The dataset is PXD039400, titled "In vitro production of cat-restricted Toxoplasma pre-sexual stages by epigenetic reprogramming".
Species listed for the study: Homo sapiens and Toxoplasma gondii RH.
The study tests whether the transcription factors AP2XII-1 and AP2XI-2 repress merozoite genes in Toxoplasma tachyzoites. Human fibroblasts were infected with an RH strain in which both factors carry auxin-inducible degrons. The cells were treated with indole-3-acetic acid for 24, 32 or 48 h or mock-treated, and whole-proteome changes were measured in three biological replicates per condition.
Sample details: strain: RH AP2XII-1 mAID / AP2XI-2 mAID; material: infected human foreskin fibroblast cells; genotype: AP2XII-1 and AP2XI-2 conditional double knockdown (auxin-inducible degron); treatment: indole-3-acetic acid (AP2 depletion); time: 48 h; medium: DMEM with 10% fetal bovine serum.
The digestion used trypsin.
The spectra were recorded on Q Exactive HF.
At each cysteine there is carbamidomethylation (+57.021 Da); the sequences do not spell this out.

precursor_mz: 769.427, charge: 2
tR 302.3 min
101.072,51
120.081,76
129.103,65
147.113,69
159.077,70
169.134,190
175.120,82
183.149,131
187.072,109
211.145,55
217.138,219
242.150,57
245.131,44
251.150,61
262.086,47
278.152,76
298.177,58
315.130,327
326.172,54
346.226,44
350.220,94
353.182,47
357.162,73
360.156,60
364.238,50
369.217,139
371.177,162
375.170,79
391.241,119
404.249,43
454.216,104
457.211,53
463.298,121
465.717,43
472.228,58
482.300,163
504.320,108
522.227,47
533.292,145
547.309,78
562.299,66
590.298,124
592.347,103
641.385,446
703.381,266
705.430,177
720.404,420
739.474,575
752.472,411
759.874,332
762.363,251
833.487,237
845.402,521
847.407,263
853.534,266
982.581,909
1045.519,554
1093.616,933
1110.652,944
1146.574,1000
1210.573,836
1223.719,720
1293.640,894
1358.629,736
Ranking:
1) DAQLQELVHLLMK (prob. 99%)
Modified residues: none
Formula: C68H116N18O20S
Explained intensity: 35%
Cleavages seen: 10 of 12
Protein match: Transportin-3 (BN1205_081450, V4ZEH7)
Protein's organism: Toxoplasma gondii
Order not fixed by the main ion series: D1-A2, L7-V8
Fragment assignments:
147.113 y(1)
278.152 y(2)
391.241 y(3)
504.320 y(4)
641.385 y(5)
853.534 y(7)
982.581 y(8)
1110.652 y(9)
1223.719 y(10)
187.072 b(2)
315.130 b(3)
129.103 y(1)-H2O
1093.616 y(9)-NH3
547.309 y(9)-NH3(2+)
159.077 a(2)
350.220 int LVH
364.238 int HLL
101.072 Q immonium